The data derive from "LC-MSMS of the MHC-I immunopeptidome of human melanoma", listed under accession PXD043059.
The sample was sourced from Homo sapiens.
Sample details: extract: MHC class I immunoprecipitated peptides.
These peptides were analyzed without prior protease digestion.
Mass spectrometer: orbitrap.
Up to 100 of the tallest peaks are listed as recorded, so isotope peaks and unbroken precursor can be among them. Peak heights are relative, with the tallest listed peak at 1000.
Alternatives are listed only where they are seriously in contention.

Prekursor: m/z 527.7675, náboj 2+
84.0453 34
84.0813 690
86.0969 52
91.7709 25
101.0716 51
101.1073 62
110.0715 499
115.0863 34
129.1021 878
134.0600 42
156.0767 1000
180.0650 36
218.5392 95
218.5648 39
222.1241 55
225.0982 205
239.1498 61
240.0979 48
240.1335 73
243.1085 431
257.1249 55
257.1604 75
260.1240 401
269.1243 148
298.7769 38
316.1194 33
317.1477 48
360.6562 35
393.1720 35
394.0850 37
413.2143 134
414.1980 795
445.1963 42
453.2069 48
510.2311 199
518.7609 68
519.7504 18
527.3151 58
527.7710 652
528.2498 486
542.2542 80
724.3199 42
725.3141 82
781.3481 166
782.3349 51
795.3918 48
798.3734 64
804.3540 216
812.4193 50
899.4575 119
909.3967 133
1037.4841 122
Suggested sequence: KQQQEGLSH (prob. 99%)
Mods: none
Molecular formula: C43H71N15O16
Monoisotopic mass: 1053.5203 Da
Precursor mass error: +0.1 ppm
Intensity explained: 53%
Cleavages seen: 5 of 8
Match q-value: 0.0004
Residues whose order the peaks leave open: K1-Q2, G6-L7
Peak annotations: 156.0767 -> y1, 84.0813 -> imm(K-NH3), 527.7710 -> prec^2, 110.0715 -> imm(H), 243.1085 -> y2, 225.0982 -> y2-H2O, 781.3481 -> y7-NH3, 413.2143 -> y4, 909.3967 -> y8-NH3, 899.4575 -> b8, 542.2542 -> y5, 257.1604 -> b2, 240.1335 -> b2-NH3, 518.7609 -> prec-H2O^2, 798.3734 -> y7, 101.1073 -> a1, 239.1498 -> b2-H2O, 257.1249 -> internal QQ, 86.0969 -> imm(L/I), 101.0716 -> imm(Q), 812.4193 -> b7, 795.3918 -> b7-NH3, 84.0453 -> imm(E-H2O)